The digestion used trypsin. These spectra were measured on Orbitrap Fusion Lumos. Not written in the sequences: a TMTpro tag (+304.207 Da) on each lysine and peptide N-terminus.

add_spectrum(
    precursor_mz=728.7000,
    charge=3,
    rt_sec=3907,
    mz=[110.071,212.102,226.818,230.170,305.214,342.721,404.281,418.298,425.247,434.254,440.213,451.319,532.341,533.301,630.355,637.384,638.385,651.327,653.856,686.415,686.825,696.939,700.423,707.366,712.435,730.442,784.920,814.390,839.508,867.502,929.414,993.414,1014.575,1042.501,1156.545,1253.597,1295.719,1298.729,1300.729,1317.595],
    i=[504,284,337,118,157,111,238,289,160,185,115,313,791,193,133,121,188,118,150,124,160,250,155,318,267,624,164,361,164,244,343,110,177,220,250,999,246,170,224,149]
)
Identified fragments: 110.07 [immonium H], 305.21 [tag ion], 418.30 [b1], 425.25 [b5-H2O²⁺], 434.25 [b5²⁺], 440.21 [int(PNID)], 532.34 [b2], 651.33 [y5-CH4SO], 653.86 [b9²⁺], 707.37 [precursor-CH4SO³⁺], 712.44 [b4-H2O], 730.44 [b4], 784.92 [b11²⁺], 814.39 [y6-CH4SO], 839.51 [a5], 867.50 [b5], 929.41 [y7-CH4SO], 993.41 [y7], 1042.50 [y8-CH4SO], 1156.55 [y9-CH4SO], 1253.60 [y10-CH4SO], 1317.60 [y10]
Best candidate: LNPTHPNIDYVMYM[+15.9949]R - low, 60%; or LNPTHPNIDYVM[+15.9949]YMR - low, 40%